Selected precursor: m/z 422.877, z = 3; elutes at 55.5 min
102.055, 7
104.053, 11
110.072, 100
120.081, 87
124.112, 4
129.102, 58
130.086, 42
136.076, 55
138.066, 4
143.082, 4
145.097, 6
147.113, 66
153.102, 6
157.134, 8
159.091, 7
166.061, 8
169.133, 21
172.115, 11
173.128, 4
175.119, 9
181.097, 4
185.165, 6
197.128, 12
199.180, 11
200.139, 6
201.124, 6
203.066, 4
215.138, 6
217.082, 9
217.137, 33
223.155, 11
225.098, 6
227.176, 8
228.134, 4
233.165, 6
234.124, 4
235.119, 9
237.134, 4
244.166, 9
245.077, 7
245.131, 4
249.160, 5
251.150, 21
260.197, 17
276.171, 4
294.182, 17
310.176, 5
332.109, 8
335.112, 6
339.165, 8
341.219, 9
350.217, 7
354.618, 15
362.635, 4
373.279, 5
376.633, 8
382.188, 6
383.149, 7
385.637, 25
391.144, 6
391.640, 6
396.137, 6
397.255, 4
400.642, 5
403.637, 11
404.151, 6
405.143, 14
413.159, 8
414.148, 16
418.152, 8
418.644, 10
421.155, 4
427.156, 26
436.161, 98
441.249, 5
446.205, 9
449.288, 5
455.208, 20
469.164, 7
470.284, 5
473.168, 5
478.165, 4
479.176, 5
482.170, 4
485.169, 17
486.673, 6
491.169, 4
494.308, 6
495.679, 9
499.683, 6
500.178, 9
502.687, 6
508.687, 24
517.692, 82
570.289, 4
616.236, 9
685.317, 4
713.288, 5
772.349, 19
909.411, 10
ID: IMLHSDEFFK
Estimated probability: 99%
Lower-ranked matches: nothing close
Modified residues: none
Theoretical neutral mass: 1265.6114 Da
Matched intensity: 38%
Backbone bonds with an ion: 8 of 9
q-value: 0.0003
Taxon: Drosophila melanogaster
Peaks accounted for: {"y1 +K": 147.113, "y2 +F": 294.182, "y3 +F": 441.249, "y4 +E": 570.289, "y5 +D": 685.317, "y6 +S": 772.349, "y7 +H": 909.411, "y7^2": 455.208, "b2 +IM": 245.131, "y1-H2O": 129.102, "y1-NH3": 130.086, "y2-H2O": 276.171, "y7-H2O^2": 446.205, "a2": 217.137, "int. SDE": 332.109, "int. MLH": 382.188, "int. HSDE": 469.164, "int. SDEF": 479.176, "imm. E": 102.055, "imm. M": 104.053, "imm. H": 110.072, "imm. F": 120.081}

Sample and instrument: The biological material was derived from Drosophila melanogaster. The protease used was trypsin. Spectra from Q Exactive, fragmentation method HCD.